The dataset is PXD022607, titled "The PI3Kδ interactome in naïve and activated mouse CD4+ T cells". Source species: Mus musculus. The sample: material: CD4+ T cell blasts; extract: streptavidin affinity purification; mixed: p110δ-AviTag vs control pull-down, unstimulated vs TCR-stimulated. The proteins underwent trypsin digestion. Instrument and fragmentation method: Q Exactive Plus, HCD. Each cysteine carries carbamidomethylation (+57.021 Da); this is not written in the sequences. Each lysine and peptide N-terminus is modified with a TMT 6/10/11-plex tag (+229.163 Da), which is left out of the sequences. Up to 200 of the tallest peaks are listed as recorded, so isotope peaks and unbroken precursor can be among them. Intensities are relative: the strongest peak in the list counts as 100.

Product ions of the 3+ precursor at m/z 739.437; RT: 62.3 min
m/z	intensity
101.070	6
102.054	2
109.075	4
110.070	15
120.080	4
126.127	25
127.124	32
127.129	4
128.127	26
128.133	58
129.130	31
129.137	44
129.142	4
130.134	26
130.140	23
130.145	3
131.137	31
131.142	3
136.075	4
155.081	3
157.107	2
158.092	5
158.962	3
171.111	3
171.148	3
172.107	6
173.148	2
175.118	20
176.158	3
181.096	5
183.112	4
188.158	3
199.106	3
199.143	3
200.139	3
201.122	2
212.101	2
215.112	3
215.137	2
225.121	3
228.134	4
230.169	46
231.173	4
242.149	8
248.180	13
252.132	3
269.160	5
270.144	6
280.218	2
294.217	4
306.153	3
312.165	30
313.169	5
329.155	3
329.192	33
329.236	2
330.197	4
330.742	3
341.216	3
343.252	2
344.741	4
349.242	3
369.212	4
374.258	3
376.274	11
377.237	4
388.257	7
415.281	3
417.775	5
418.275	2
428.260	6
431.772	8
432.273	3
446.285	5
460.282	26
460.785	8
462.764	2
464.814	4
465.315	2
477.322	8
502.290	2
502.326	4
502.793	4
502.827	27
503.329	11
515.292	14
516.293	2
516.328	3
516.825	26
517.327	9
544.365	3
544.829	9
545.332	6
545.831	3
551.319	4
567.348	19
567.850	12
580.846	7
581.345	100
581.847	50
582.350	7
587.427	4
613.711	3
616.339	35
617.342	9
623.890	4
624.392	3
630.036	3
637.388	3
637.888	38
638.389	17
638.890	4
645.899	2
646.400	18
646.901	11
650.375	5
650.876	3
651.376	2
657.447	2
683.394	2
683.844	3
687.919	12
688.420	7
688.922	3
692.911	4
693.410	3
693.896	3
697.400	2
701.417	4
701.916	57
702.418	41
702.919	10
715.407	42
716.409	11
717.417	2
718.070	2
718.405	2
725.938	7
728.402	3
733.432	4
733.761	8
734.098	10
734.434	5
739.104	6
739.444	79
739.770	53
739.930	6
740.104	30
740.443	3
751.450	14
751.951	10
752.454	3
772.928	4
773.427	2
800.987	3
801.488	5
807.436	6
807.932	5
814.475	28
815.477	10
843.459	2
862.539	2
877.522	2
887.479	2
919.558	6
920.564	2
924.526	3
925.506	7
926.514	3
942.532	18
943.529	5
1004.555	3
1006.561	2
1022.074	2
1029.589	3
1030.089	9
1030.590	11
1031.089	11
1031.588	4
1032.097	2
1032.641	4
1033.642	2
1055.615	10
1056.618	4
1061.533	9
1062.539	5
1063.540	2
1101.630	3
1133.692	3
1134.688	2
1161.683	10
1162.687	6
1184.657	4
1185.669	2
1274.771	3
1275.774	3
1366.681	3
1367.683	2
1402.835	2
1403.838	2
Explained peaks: {"101.070": "immonium Q", "102.054": "immonium E", "126.127": "reporter", "127.124": "reporter", "127.129": "reporter", "128.127": "reporter", "128.133": "reporter", "129.130": "reporter", "129.137": "reporter", "129.142": "reporter", "130.134": "reporter", "130.140": "reporter", "130.145": "reporter", "131.137": "reporter", "131.142": "reporter", "155.081": "internal PG", "157.107": "y1-H2O", "158.092": "y1-NH3", "171.111": "internal GL", "171.148": "internal VV-CO", "175.118": "y1", "183.112": "internal VT-H2O", "199.143": "internal VV", "200.139": "internal QV-CO", "201.122": "internal VT", "215.112": "y2-NH3", "228.134": "internal QV", "230.169": "whole tag", "231.173": "whole tag+i", "242.149": "internal LQ", "294.217": "b1^2", "312.165": "y3-NH3", "313.169": "y3-NH3+i", "329.192": "y3", "330.197": "y3+i", "341.216": "internal LQV", "344.741": "b2^2", "388.257": "b3^2", "428.260": "y4", "431.772": "b4^2", "432.273": "b4^2+i", "460.282": "b5^2", "460.785": "b5^2+i", "462.764": "y9-H2O^2", "515.292": "y5", "516.293": "y5+i", "516.825": "b6^2", "517.327": "b6^2+i", "581.345": "b7^2", "581.847": "b7^2+i", "582.350": "b7^2+2i", "587.427": "b1", "616.339": "y6", "617.342": "y6+i", "637.888": "b8^2", "638.389": "b8^2+i", "638.890": "b8^2+2i", "692.911": "b9-H2O^2", "693.410": "b9-H2O^2+i", "697.400": "y7-H2O", "701.916": "b9^2", "702.418": "b9^2+i", "702.919": "b9^2+2i", "715.407": "y7", "716.409": "y7+i", "717.417": "y7+2i", "733.432": "precursor-H2O^3", "733.761": "precursor-NH3^3", "734.098": "precursor-NH3^3+i", "734.434": "precursor-NH3^3+2i", "751.450": "b10^2", "751.951": "b10^2+i", "752.454": "b10^2+2i", "800.987": "b11^2", "801.488": "b11^2+i", "814.475": "y8", "815.477": "y8+i", "862.539": "b4", "919.558": "b5", "920.564": "b5+i", "924.526": "y9-H2O", "925.506": "y9-NH3", "926.514": "y9-NH3+i", "942.532": "y9", "943.529": "y9+i", "1032.641": "b6", "1033.642": "b6+i", "1055.615": "y10", "1056.618": "y10+i", "1133.692": "a7", "1134.688": "a7+i", "1161.683": "b7", "1162.687": "b7+i", "1184.657": "y11", "1185.669": "y11+i", "1274.771": "b8", "1275.774": "b8+i", "1402.835": "b9", "1403.838": "b9+i"}
Putative IDs:
1. KTSSGLELQVVTSVPGR [99%]
Molecular formula: C91[13C]8H172N24[15N]2O30
Theoretical neutral mass: 2215.2942 Da
Explained intensity: 66%
Order taken from the database: P15-G16